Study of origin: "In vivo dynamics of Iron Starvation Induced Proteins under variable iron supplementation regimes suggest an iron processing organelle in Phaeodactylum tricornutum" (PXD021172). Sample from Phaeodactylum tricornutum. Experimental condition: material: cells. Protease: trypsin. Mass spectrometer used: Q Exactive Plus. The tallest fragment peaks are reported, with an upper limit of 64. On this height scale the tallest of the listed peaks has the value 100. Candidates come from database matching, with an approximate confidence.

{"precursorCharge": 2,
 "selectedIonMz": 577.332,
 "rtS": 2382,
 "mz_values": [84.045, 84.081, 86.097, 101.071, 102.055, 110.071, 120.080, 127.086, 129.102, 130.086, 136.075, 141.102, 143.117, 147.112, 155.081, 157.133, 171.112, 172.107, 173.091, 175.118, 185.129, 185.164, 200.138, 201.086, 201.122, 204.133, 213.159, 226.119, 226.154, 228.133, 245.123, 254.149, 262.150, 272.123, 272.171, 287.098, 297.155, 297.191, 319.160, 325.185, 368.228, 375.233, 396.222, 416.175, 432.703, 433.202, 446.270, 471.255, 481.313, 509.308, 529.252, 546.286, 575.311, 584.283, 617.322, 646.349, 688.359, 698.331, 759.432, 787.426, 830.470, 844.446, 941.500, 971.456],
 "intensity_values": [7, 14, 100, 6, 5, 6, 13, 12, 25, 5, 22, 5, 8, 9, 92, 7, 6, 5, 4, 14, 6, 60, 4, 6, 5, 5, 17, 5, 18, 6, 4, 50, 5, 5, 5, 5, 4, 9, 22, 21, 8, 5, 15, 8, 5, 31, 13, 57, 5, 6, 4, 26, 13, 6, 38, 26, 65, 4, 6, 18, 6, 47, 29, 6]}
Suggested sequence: VLPGVAALND[+57.0215]K
How sure: likely, 75%
Not ruled out: n/a
Measured neutral mass: 1152.649 Da
Peak labels: 147.112 [y_1] | 319.160 [y_2] | 433.202 [y_3] | 546.286 [y_4] | 617.322 [y_5] | 688.359 [y_6] | 787.426 [y_7] | 844.446 [y_8] | 941.500 [y_9] | 471.255 [y_9++] | 213.159 [b_2] | 129.102 [y_1-H2O] | 130.086 [y_1-NH3] | 416.175 [y_3-NH3] | 185.164 [a_2] | 127.086 [int(PG-CO)] | 143.117 [int(VA-CO)] | 155.081 [int(PG)] | 157.133 [int(AL-CO)] | 171.112 [int(VA)] | 185.129 [int(AL)] | 200.138 [int(LN-CO)] | 228.133 [int(LN)] | 254.149 [int(PGV)] | 287.098 [int(ND[+57.0215])] | 325.185 [int(PGVA)] | 396.222 [int(PGVAA)] | 509.308 [int(PGVAAL)] | 84.081 [imm K-NH3] | 86.097 [imm L/I]